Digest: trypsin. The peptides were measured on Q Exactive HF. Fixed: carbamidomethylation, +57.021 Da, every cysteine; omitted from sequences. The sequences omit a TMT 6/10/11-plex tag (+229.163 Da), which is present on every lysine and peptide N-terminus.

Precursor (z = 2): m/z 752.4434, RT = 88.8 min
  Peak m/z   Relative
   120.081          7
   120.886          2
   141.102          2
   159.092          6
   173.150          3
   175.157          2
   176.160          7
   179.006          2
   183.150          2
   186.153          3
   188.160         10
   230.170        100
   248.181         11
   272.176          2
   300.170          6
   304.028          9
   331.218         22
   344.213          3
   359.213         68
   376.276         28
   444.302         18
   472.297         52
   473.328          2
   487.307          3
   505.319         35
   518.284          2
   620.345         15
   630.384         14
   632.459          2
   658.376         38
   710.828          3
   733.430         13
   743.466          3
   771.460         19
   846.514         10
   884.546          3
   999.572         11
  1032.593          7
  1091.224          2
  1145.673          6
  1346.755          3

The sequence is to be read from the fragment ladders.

Precursor: m/z 752.4434; charge: 2+; neutral mass: 1502.872 Da.

y ladder as read from the C-terminus, with water plus a proton (19.018) as the base:
y1 376.276: +357.258 = K(+229.16)
y2 505.319: +129.043 = E
y3 620.345: +115.026 = D
y4 733.430: +113.085 = L/I
y5 846.514: +113.084 = L/I
y6 1032.593: +186.079 = W
y7 1145.673: +113.080 = L/I
What remains between the final y ion and the whole peptide (MH+)? 358.21 = E with the terminal +229.16

In the b series, reading runs from the N-terminus and begins at a proton (1.007):
b1 359.213: +358.206 = E with the terminal +229.16
b2 472.297: +113.084 = L/I
b3 658.376: +186.079 = W
b4 771.460: +113.084 = L/I
b5 884.546: +113.086 = L/I
b6 999.572: +115.026 = D
Gap from the last b ion to MH+ - H2O: 486.30 = a gap that could be E + K(+229.16)

Assigned peptide ELWIIDEK, theoretical mass 1502.875 Da. These steps cannot tell L from I.

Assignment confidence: 0.99
What each peak is: 376.276 y1 +K | 505.319 y2 +E | 620.345 y3 +D | 733.430 y4 +I | 846.514 y5 +I | 1032.593 y6 +W | 1145.673 y7 +L | 359.213 b1 +E | 472.297 b2 +L | 658.376 b3 +W | 771.460 b4 +I | 884.546 b5 +I | 999.572 b6 +D | 487.307 y2-H2O | 331.218 a1 | 444.302 a2 | 630.384 a3 | 743.466 a4 | 272.176 internal LW-CO | 300.170 internal LW | 159.092 imm W | 230.170 whole tag